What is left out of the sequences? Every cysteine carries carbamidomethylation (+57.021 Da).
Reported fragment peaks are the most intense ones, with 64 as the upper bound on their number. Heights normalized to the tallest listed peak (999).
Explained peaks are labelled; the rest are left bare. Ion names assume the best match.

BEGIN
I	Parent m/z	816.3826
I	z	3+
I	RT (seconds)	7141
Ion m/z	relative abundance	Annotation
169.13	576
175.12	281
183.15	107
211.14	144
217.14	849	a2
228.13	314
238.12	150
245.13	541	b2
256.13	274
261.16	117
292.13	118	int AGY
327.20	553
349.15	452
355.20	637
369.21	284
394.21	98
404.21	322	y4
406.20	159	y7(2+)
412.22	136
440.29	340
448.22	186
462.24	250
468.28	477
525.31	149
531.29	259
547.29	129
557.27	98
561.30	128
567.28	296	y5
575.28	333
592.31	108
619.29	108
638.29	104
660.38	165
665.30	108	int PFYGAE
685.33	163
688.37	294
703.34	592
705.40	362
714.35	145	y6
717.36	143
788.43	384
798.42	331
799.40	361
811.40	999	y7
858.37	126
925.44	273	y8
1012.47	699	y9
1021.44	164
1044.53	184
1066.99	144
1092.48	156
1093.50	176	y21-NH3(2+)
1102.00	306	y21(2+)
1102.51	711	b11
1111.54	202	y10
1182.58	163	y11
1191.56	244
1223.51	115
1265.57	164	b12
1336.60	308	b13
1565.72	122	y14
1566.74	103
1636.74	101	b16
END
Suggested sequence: IMATAADHAGYYAVSNPFYGAEK
Conf.: 0.99
Lower-ranked matches: none
Chemical formula: C111H159N27O34S
Calculated monoisotopic mass: 2446.1263 Da
Error: -0.2 ppm
Intensity explained: 38%
Cleavages seen: 11 of 22
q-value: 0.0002
Protein: Ferredoxin oxidoreductase gamma subunit (forG1, O67256)
Residues: 27-49
Precursor neutral mass: 2446.126 Da
Peptide ends: one end was not made by the enzyme
Residues the ladder does not order: I1-M2, A3-A9, G10-Y11, G20-K23

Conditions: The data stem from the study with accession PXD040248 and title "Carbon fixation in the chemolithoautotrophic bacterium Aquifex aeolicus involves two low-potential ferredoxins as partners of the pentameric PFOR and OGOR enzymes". Sample from Aquifex aeolicus. Experimental condition: strain: VF5; material: cells; medium: SME mineral medium with thiosulfate under H2/CO2; time: late exponential phase; extract: total protein extract (5% SDS), S-Trap digestion. Digestion: trypsin. The instrument in this experiment was Q Exactive; ions were fragmented by HCD.